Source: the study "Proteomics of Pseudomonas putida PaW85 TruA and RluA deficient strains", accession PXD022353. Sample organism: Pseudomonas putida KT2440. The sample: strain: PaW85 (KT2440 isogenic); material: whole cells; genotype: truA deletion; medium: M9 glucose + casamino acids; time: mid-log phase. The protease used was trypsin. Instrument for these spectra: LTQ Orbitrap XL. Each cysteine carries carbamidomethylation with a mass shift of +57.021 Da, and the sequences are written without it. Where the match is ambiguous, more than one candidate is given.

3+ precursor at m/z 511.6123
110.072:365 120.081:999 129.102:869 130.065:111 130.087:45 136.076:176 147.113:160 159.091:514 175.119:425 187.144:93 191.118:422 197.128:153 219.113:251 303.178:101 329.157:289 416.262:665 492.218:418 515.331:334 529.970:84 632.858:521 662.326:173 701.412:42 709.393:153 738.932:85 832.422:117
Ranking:
1. KLAAFEGDWVLQR (0.90)
Molecular formula: C71H109N19O19
Calculated monoisotopic mass: 1531.8147 Da
Bond coverage: 5 of 12
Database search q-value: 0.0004
From protein: Lipoprotein (PP_5449, A0A140FVZ9)
Order not shown by the fragments: K1-D8
Peak identities:
110.072 365 none
120.081 999 imm. F
129.102 869 none
130.065 111 none
130.087 45 none
136.076 176 none
147.113 160 none
159.091 514 imm. W
175.119 425 y1
187.144 93 none
191.118 422 internal-AF-CO
197.128 153 none
219.113 251 internal-AF
303.178 101 y2
329.157 289 none
416.262 665 y3
492.218 418 none
515.331 334 y4
529.970 84 none
632.858 521 none
662.326 173 none
701.412 42 y5
709.393 153 none
738.932 85 none
832.422 117 b8